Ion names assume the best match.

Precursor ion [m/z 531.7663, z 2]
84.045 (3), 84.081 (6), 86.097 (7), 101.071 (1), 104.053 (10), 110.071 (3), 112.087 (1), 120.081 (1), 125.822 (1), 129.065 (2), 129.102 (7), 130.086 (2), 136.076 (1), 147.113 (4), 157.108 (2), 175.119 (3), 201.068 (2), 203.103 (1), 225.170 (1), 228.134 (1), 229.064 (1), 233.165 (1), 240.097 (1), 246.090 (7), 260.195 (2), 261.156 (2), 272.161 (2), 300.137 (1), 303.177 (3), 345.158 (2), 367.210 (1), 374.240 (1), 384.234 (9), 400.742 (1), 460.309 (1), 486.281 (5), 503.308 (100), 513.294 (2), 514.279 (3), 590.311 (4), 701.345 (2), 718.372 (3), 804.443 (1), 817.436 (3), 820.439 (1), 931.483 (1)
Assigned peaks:
147.113 → y1 +K
261.156 → y2 +N
374.240 → y3 +L
590.311 → y5 +SE
718.372 → y6 +Q
817.436 → y7 +V
931.483 → y8 +N
246.090 → b2 +MN
345.158 → b3 +V
129.102 → y1-H2O
130.086 → y1-NH3
701.345 → y6-NH3
229.064 → b2-NH3
84.045 → imm E-H2O
84.081 → imm K-NH3
86.097 → imm L/I
101.071 → imm Q
104.053 → imm M
Peptide: MNVQSELNK
ID confidence: 99%
PTMs: none
Calculated monoisotopic mass: 1061.5175 Da
Error: +0.5 ppm
Explained intensity: 30%
Backbone bonds with an ion: 7 of 8
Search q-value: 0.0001
Residues whose order the peaks leave open: S5-E6

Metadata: The origin of the sample is Maribacter sp. MAR_2009_72. Sample conditions: strain: MAR_2009_72 (DSM 29384); material: cells; medium: HaHa_100V with 0.3 g/L casamino acids; treatment: galactose; dose: 2 g/L; time: harvest at OD600 0.25. The protease used was trypsin. Instrument and fragmentation method: Q Exactive HF, HCD.